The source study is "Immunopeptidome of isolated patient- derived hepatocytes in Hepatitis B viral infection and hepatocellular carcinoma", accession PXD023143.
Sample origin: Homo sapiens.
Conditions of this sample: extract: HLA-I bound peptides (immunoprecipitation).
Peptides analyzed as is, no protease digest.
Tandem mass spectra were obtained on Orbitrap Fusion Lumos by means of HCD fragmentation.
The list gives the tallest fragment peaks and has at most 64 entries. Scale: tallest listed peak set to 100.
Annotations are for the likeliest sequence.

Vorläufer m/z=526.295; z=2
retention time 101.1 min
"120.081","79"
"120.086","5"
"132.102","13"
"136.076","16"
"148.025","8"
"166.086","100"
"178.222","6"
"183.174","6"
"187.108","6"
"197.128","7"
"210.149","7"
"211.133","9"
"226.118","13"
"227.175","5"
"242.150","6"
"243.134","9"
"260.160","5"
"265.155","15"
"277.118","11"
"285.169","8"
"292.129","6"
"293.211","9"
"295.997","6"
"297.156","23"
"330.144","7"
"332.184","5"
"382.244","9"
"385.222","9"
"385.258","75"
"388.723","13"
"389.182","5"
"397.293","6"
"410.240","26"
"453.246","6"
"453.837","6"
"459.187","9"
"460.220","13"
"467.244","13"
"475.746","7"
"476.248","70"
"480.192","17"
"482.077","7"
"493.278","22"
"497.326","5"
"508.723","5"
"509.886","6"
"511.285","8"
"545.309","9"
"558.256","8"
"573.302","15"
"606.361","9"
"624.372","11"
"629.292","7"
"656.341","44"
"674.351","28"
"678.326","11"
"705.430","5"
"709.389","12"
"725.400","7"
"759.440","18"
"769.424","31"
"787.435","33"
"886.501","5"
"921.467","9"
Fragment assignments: 166.09 is y1, 265.16 is y2, 389.18 is b3, 460.22 is b4, 573.30 is b5, 674.35 is b6, 787.44 is b7, 886.50 is b8, 656.34 is b6-H2O, 769.42 is b7-H2O, 545.31 is a5, 759.44 is a7, 297.16 is internal-PQA, 410.24 is internal-PQAL, 511.29 is internal-PQALT, 624.37 is internal-PQALTL, 120.08 is F immonium, 136.08 is Y immonium
Candidate peptides: {"YPQALTLVF": "almost certain"}
Mods: none
Monoisotopic mass: 1050.5750 Da
Matched intensity: 48%
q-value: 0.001
From protein: Nischarin (NISCH, Q9Y2I1)
Precursor neutral mass: 1050.575 Da
Order not shown by the fragments: Y1-Q3